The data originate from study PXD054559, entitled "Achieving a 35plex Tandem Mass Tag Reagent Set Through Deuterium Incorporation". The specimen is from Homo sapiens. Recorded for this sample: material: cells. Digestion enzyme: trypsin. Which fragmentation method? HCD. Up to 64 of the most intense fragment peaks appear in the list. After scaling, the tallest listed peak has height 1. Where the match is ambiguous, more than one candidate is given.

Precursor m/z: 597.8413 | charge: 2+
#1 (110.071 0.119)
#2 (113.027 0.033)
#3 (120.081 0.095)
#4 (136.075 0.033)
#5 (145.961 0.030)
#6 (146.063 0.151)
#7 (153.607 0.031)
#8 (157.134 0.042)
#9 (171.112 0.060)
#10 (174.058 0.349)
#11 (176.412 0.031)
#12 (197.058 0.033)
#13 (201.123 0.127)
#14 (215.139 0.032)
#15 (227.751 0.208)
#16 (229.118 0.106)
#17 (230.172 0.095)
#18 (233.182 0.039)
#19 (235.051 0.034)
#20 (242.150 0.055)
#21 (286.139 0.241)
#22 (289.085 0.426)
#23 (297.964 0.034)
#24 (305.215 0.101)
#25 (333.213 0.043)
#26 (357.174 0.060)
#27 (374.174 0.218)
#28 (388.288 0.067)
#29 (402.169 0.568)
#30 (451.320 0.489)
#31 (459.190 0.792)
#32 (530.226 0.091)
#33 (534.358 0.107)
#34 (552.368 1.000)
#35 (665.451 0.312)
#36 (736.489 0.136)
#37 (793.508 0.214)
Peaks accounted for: {"a1": 146.063, "int LG": 171.112, "b1": 174.058, "int DL-CO": 201.123, "int IT": 215.139, "int DL": 229.118, "int LGA": 242.150, "int DLG": 286.139, "b2": 289.085, "intact tag": 305.215, "int DLGA": 357.174, "a3": 374.174, "b3": 402.169, "y1": 451.320, "b4": 459.190, "b5": 530.226, "y2-H2O": 534.358, "y2": 552.368, "y3": 665.451, "y4": 736.489, "y5": 793.508}
Ranking:
- [Acetyl]-MDLGAITK[TMTpro] (99%)
Modified residues: acetylation on the N-terminus and a TMTpro tag on K8; Monoisotopic mass: 1193.6651 Da; Error: +2.5 ppm; Bond coverage: 7 of 7; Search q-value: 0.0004; From protein: Phosphoacetylglucosamine mutase (PGM3, O95394); Species: Homo sapiens; Stretches of unproven order: none